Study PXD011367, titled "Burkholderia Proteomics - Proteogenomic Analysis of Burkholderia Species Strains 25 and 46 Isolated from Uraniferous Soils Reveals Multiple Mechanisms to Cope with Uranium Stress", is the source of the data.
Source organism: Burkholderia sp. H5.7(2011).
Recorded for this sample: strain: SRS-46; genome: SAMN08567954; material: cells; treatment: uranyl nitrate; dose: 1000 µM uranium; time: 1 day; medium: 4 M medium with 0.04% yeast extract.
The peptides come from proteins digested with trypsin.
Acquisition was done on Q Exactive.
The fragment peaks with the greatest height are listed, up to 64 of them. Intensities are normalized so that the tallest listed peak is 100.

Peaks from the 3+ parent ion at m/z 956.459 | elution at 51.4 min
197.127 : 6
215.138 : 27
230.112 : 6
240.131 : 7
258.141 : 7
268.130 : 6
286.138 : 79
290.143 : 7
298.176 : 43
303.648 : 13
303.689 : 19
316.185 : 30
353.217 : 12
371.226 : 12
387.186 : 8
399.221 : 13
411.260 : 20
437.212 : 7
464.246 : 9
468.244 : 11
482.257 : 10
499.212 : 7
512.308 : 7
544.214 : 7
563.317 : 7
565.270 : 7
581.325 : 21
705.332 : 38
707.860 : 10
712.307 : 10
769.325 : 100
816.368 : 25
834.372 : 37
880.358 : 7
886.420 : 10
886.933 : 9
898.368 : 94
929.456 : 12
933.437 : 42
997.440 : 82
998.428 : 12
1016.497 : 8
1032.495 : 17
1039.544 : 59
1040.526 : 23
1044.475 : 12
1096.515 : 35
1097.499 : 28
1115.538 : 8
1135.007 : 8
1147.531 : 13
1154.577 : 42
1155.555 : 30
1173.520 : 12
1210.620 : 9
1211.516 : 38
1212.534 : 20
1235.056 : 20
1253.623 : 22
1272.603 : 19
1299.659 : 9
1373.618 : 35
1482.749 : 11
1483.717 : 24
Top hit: EGVITVEDGKSLADELDVVEGM[Oxidation]QFDR
Match confidence: very strong
Alternatives: none close
Mods: oxidation on M22
Monoisotopic mass: 2866.3542 Da
Matched intensity: 56%
Cleavages seen: 15 of 25
What each peak is:
197.127 : 6 = internal IT-H2O
215.138 : 27 = internal IT
230.112 : 6 = unassigned
240.131 : 7 = unassigned
258.141 : 7 = a_3+
268.130 : 6 = b_3-H2O+
286.138 : 79 = b_3+
290.143 : 7 = y_2+
298.176 : 43 = unassigned
303.648 : 13 = unassigned
303.689 : 19 = unassigned
316.185 : 30 = unassigned
353.217 : 12 = unassigned
371.226 : 12 = a_4+
387.186 : 8 = internal SLAD
399.221 : 13 = b_4+
411.260 : 20 = unassigned
437.212 : 7 = y_3+
464.246 : 9 = unassigned
468.244 : 11 = unassigned
482.257 : 10 = b_5-H2O+
499.212 : 7 = y_8++
512.308 : 7 = unassigned
544.214 : 7 = unassigned
563.317 : 7 = unassigned
565.270 : 7 = y_4+
581.325 : 21 = b_6-H2O+
705.332 : 38 = y_6-CH4SO+
707.860 : 10 = b_14++
712.307 : 10 = y_5+
769.325 : 100 = y_6+
816.368 : 25 = unassigned
834.372 : 37 = y_7-CH4SO+
880.358 : 7 = y_7-H2O+
886.420 : 10 = b_17++
886.933 : 9 = unassigned
898.368 : 94 = y_7+
929.456 : 12 = unassigned
933.437 : 42 = y_8-CH4SO+
997.440 : 82 = y_8+
998.428 : 12 = unassigned
1016.497 : 8 = unassigned
1032.495 : 17 = unassigned
1039.544 : 59 = unassigned
1040.526 : 23 = unassigned
1044.475 : 12 = unassigned
1096.515 : 35 = y_9+
1097.499 : 28 = unassigned
1115.538 : 8 = b_11+
1135.007 : 8 = y_20++
1147.531 : 13 = y_10-CH4SO+
1154.577 : 42 = unassigned
1155.555 : 30 = unassigned
1173.520 : 12 = unassigned
1210.620 : 9 = b_12-H2O+
1211.516 : 38 = y_10+
1212.534 : 20 = unassigned
1235.056 : 20 = y_22++
1253.623 : 22 = unassigned
1272.603 : 19 = unassigned
1299.659 : 9 = b_13+
1373.618 : 35 = unassigned
1482.749 : 11 = unassigned
1483.717 : 24 = unassigned